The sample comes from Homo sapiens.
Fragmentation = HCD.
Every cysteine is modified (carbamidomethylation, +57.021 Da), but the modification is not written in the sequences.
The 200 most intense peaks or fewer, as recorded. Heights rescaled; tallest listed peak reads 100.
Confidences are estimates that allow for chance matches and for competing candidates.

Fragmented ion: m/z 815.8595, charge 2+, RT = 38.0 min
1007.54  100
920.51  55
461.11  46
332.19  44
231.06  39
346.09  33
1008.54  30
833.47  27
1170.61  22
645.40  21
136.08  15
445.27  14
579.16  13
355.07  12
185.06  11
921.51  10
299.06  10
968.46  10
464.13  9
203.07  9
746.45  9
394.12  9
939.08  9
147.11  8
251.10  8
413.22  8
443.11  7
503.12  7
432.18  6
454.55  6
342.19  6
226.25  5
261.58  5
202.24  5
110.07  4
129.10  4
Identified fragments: y1+ (147.11) | y3+ (332.19) | y4+ (445.27) | y6+ (645.40) | y7+ (746.45) | y8+ (833.47) | y9+ (920.51) | y10+ (1007.54) | y11+ (1170.61) | b2+ (231.06) | b3+ (346.09) | b4+ (461.11) | y1-H2O+ (129.10) | b4-H2O+ (443.11) | a2+ (203.07) | YS internal (251.10) | DDY internal (394.12) | immonium Y (136.08) | y10+ isotope (1008.54)
Potential peptides:
  DDDDYSSSTSLLGQK (confidence 99%)
Chemical formula: C66H103N17O31
Calculated mass: 1629.7006 Da
Precursor mass error: +2.4 ppm
Bonds covered: 11 of 14
Organism: Homo sapiens
Order not shown by the fragments: S10-L11, G13-Q14